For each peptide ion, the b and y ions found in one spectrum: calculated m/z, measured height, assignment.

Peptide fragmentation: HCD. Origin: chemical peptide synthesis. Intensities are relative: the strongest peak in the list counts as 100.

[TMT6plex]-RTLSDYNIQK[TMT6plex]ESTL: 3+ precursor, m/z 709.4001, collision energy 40
132.102 (2) = y1+,
193.639 (2) = b1++,
233.150 (5) = y2+,
244.163 (3) = b2++,
300.705 (1) = b3++,
344.221 (2) = b4++,
386.271 (5) = b1+,
401.735 (100) = b5++,
483.266 (9) = b6++,
487.319 (5) = b2+,
540.288 (35) = b7++,
596.830 (4) = b8++,
600.403 (1) = b3+,
660.859 (4) = b9++,
687.435 (1) = b4+,
802.462 (14) = b5+,
806.482 (8) = y5+,
934.541 (6) = y6+,
965.525 (3) = b6+,
1047.625 (2) = y7+,
1079.568 (9) = b7+,
1192.652 (1) = b8+,
1320.711 (1) = b9+

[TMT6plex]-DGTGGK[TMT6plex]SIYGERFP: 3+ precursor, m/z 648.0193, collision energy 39
116.071 (50) = y1+,
263.139 (15) = y2+,
345.197 (100) = b1+,
402.219 (12) = b2+,
419.240 (31) = y3+,
487.787 (19) = b6++,
503.266 (12) = b3+,
531.303 (38) = b7++,
587.845 (50) = b8++,
605.304 (8) = y5+,
617.309 (8) = b5+,
669.377 (31) = b9++,
691.885 (8) = y10++,
697.888 (27) = b10++,
762.409 (38) = b11++,
768.367 (19) = y6+,
770.920 (31) = y12++,
799.430 (42) = y13++,
881.452 (8) = y7+,
968.484 (12) = y8+

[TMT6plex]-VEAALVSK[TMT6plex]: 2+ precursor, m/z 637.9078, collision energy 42
329.239 (56) = b1+,
376.276 (34) = y1+,
458.281 (61) = b2+,
463.308 (75) = y2+,
529.318 (54) = b3+,
562.376 (47) = y3+,
600.355 (100) = b4+,
675.460 (36) = y4+,
713.440 (76) = b5+,
746.497 (26) = y5+,
812.508 (33) = b6+,
817.534 (32) = y6+,
946.577 (33) = y7+

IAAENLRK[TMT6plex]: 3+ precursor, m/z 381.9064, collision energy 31
185.128 (5) = b2+,
376.276 (7) = y1+,
380.256 (6) = y4++,
444.777 (4) = y5++,
480.295 (52) = y6++,
515.814 (100) = y7++

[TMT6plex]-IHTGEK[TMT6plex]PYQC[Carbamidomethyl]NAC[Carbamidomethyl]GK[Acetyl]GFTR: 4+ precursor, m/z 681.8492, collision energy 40
175.119 (24) = y1+,
240.660 (7) = b2++,
276.167 (10) = y2+,
291.184 (5) = b3++,
319.695 (9) = b4++,
343.254 (41) = b1+,
375.566 (29) = b6+++,
384.216 (15) = b5++,
407.917 (11) = b7+++,
423.235 (7) = y3+,
462.271 (4) = b8+++,
480.257 (40) = y4+,
504.957 (5) = b9+++,
562.845 (100) = b6++,
581.361 (8) = b3+,
638.382 (4) = b4+,
650.362 (17) = y5+,
692.903 (17) = b8++,
707.383 (59) = y6+,
756.932 (12) = b9++,
767.425 (15) = b5+,
867.414 (40) = y7+,
893.969 (5) = b11++,
938.451 (19) = y8+,
1052.494 (6) = y9+,
1212.525 (9) = y10+

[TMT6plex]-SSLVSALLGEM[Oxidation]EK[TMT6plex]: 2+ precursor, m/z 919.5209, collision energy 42
317.202 (29) = b1+,
376.276 (49) = y1+,
404.234 (65) = b2+,
505.318 (23) = y2+,
517.318 (90) = b3+,
616.387 (64) = b4+,
652.354 (3) = y3+,
703.419 (61) = b5+,
774.456 (92) = b6+,
838.418 (4) = y5+,
887.540 (100) = b7+,
951.502 (2) = y6+,
1000.624 (30) = b8+,
1057.646 (12) = b9+,
1186.688 (9) = b10+,
1222.655 (2) = y9+

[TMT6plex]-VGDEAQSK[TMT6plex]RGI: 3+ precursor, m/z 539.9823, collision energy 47
132.102 (4) = y1+,
189.123 (5) = y2+,
329.239 (24) = b1+,
345.224 (10) = y3+,
351.745 (3) = y4++,
386.260 (15) = b2+,
395.261 (2) = y5++,
459.290 (1) = y6++,
494.809 (11) = y7++,
501.287 (100) = b3+,
559.330 (15) = y8++,
616.843 (2) = y9++,
630.330 (50) = b4+,
637.361 (4) = b8++,
645.354 (8) = y10++,
701.367 (13) = b5+,
789.514 (3) = y5+,
829.425 (6) = b6+,
916.457 (3) = b7+,
988.610 (2) = y7+,
1289.701 (7) = y10+

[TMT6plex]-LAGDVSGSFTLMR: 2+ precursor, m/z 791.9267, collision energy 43
175.119 (85) = y1+,
306.159 (13) = y2+,
343.254 (58) = b1+,
414.291 (18) = b2+,
419.243 (9) = y3+,
471.313 (9) = b3+,
586.340 (100) = b4+,
685.408 (31) = b5+,
772.440 (16) = b6+,
829.462 (16) = b7+,
898.445 (19) = y8+,
916.494 (23) = b8+,
997.514 (36) = y9+,
1063.562 (5) = b9+,
1164.610 (6) = b10+,
1169.562 (7) = y11+,
1240.599 (13) = y12+,
1408.734 (9) = b12+

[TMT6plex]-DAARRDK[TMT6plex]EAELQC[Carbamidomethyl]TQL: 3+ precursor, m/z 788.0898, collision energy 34
132.102 (20) = y1+,
260.160 (28) = y2+,
345.197 (100) = b1+,
361.208 (9) = y3+,
400.240 (39) = b5++,
416.234 (9) = b2+,
457.754 (33) = b6++,
487.271 (6) = b3+,
521.239 (9) = y4+,
643.372 (22) = b4+,
700.904 (46) = b8++,
800.944 (76) = b10++,
857.486 (30) = b11++,
914.501 (17) = b6+,
921.515 (65) = b12++,
1001.531 (15) = b13++,
1009.536 (20) = y15++,
1052.054 (13) = b14++,
1116.084 (11) = b15++,
1448.762 (11) = y10+

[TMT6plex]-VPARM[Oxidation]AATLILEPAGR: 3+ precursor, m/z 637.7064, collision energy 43
175.119 (44) = y1+,
200.619 (2) = y4++,
232.140 (6) = y2+,
303.178 (4) = y3+,
327.218 (14) = b4++,
329.239 (61) = b1+,
400.230 (100) = y4+,
426.291 (3) = b2+,
497.328 (9) = b3+,
522.297 (4) = b8++,
529.273 (9) = y5+,
578.839 (5) = b9++,
635.381 (3) = b10++,
642.357 (20) = y6+,
755.441 (12) = y7+,
756.445 (5) = b12++,
868.525 (9) = y8+,
969.573 (5) = y9+,
1040.610 (4) = y10+,
1111.647 (5) = y11+

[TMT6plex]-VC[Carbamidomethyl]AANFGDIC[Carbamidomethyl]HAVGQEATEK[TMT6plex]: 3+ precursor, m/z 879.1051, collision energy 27
329.239 (10) = b1+,
376.276 (38) = y1+,
505.318 (5) = y2+,
606.366 (11) = y3+,
631.344 (8) = b4+,
649.849 (27) = y10++,
677.403 (17) = y4+,
729.864 (21) = y11++,
737.842 (55) = b11++,
745.386 (9) = b5+,
773.361 (100) = b12++,
786.406 (21) = y12++,
806.446 (24) = y5+,
822.895 (85) = b13++,
851.406 (29) = b14++,
915.435 (14) = b15++,
934.504 (16) = y6+,
979.956 (24) = b16++,
991.526 (70) = y7+,
1015.475 (16) = b17++,
1064.503 (20) = b8+,
1090.594 (35) = y8+,
1161.631 (19) = y9+,
1177.587 (14) = b9+,
1337.618 (16) = b10+

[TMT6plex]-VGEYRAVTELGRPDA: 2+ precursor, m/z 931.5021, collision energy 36
205.082 (1) = y2+,
302.135 (22) = y3+,
329.239 (14) = b1+,
386.260 (4) = b2+,
458.236 (2) = y4+,
515.303 (18) = b3+,
553.314 (2) = b8++,
617.835 (10) = b9++,
628.341 (20) = y6+,
674.354 (27) = y12++,
678.366 (3) = b4+,
702.888 (5) = b11++,
757.384 (2) = y7+,
780.938 (41) = b12++,
829.465 (6) = b13++,
834.467 (8) = b5+,
858.432 (4) = y8+,
886.978 (100) = b14++,
905.504 (1) = b6+,
957.500 (5) = y9+,
1004.573 (3) = b7+,
1028.537 (9) = y10+,
1105.620 (1) = b8+,
1234.663 (12) = b9+,
1347.747 (4) = b10+,
1404.768 (4) = b11+

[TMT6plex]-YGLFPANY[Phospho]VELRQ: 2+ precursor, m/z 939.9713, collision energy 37
303.178 (8) = y2+,
393.234 (47) = b1+,
416.262 (48) = y3+,
450.255 (64) = b2+,
545.304 (8) = y4+,
563.339 (93) = b3+,
710.407 (100) = b4+,
866.937 (18) = b12++,
878.497 (13) = b6+,
992.540 (16) = b7+,
1072.482 (15) = y8+,
1169.535 (59) = y9+,
1235.570 (7) = b8+,
1316.604 (16) = y10+,
1429.688 (7) = y11+,
1486.709 (16) = y12+